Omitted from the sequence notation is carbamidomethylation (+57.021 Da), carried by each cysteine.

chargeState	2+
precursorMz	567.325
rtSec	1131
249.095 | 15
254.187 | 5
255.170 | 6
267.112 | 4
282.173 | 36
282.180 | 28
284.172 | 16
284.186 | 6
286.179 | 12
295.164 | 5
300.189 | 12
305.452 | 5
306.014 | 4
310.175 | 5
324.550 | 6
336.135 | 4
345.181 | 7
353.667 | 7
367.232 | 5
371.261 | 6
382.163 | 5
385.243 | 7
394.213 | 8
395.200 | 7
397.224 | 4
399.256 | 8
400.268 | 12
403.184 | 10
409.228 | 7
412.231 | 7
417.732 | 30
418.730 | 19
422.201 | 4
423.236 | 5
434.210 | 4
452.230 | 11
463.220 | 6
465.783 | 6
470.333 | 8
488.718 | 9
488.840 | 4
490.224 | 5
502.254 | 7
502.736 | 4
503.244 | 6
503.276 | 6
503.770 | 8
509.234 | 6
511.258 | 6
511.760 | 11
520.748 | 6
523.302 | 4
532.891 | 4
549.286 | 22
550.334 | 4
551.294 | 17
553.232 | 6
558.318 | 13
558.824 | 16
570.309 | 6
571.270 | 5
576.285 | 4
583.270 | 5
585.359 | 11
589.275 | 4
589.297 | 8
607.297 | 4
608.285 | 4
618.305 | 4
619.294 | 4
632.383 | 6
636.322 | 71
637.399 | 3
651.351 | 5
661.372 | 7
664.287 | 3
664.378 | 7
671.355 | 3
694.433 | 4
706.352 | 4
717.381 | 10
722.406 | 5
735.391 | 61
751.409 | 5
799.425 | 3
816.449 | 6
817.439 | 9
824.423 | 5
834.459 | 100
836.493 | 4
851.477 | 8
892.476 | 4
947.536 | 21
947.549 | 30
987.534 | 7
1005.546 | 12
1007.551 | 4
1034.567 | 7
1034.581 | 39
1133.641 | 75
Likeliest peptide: VSIVVSHQHK
How sure: 99%
Mods: none
Chemical formula: C50H84N16O14
Bonds covered: 9 of 9
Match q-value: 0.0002
From protein: Methionine adenosyltransferase (metK, A0A0H3C5U2)
Neutral mass: 1132.635 Da
Labelled peaks:
b3-H2O 282.180
y2 284.172
b3 300.189
y3-NH3 395.200
b4 399.256
internal HQH 403.184
y3 412.231
y7++ 417.732
internal VVSH 423.236
y4 549.286
precursor-H2O++ 558.318
precursor-H2O++ isotope 558.824
b6 585.359
y5-H2O 618.305
y5-NH3 619.294
y5 636.322
y6-H2O 717.381
b7 722.406
y6 735.391
y7-H2O 816.449
y7-NH3 817.439
y7 834.459
y8 947.536
b9 987.534
y9 1034.581
precursor 1133.641

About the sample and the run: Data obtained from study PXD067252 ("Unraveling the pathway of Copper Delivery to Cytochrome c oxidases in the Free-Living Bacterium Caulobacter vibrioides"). The sample material stems from Caulobacter vibrioides NA1000. The sample: strain: NA1000; material: whole cells. Cleaved with trypsin. Instrument of acquisition: timsTOF Pro.